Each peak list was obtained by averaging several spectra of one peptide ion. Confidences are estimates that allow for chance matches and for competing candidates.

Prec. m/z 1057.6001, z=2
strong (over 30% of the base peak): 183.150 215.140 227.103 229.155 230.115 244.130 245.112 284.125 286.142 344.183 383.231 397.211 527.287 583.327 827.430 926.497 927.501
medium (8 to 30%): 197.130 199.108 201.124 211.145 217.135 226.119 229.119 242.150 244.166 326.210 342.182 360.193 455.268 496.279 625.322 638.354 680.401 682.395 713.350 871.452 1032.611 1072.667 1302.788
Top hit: VADLQADVMVVVAYGLILPK
Estimated probability: 0.90
Modifications: none; Calculated mass: 2113.1857 Da; Stretches of unproven order: V1-D3, L4-Q5, A6-D7, M9-V10, V11-L18, P19-K20
Fragment matches:
244.166  y2 +PK
1072.667  y10
1302.788  y12 +MV
286.142  b3 +VAD
527.287  b5 +LQ
713.350  b7 +AD

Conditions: The sample under study is from Escherichia coli. Fragmented using HCD.